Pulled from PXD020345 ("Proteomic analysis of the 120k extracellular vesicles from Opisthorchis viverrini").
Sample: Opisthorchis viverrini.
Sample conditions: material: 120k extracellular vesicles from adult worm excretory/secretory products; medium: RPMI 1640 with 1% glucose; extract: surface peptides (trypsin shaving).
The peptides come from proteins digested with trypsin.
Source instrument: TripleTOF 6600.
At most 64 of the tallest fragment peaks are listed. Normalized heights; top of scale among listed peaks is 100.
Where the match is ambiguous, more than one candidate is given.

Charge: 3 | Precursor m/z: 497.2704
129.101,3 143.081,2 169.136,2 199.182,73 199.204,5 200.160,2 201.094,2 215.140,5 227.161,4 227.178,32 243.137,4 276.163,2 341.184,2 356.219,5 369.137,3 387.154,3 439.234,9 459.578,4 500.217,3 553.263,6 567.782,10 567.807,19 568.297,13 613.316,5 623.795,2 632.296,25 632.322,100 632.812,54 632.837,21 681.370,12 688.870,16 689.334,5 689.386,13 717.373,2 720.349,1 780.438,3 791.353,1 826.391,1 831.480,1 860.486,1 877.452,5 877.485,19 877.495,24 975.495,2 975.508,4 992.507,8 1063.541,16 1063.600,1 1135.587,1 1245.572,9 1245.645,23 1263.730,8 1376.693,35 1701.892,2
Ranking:
* LLEAADPVKNYTR (99%)
Modified residues: none
Elemental formula: C66H108N18O21
Precursor error: -2.9 ppm
Intensity explained: 63%
Backbone bonds with an ion: 11 of 12
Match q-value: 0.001
Stretches of unproven order: T12-R13
Interpreted peaks:
129.101,3(?) 143.081,2(internal AA) 169.136,2(?) 199.182,73(a2+) 199.204,5(?) 200.160,2(?) 201.094,2(?) 215.140,5(?) 227.161,4(?) 227.178,32(b2+) 243.137,4(?) 276.163,2(y2+) 341.184,2(y5++) 356.219,5(b3+) 369.137,3(?) 387.154,3(?) 439.234,9(y3+) 459.578,4(y12+++) 500.217,3(?) 553.263,6(y4+) 567.782,10(?) 567.807,19(y10++) 568.297,13(?) 613.316,5(b6+) 623.795,2(y11-NH3++) 632.296,25(?) 632.322,100(y11++) 632.812,54(?) 632.837,21(?) 681.370,12(y5+) 688.870,16(y12++) 689.334,5(?) 689.386,13(?) 717.373,2(?) 720.349,1(?) 780.438,3(y6+) 791.353,1(?) 826.391,1(?) 831.480,1(?) 860.486,1(?) 877.452,5(?) 877.485,19(y7+) 877.495,24(?) 975.495,2(y8-NH3+) 975.508,4(?) 992.507,8(y8+) 1063.541,16(y9+) 1063.600,1(?) 1135.587,1(?) 1245.572,9(?) 1245.645,23(y11-H2O+) 1263.730,8(?) 1376.693,35(y12+) 1701.892,2(?)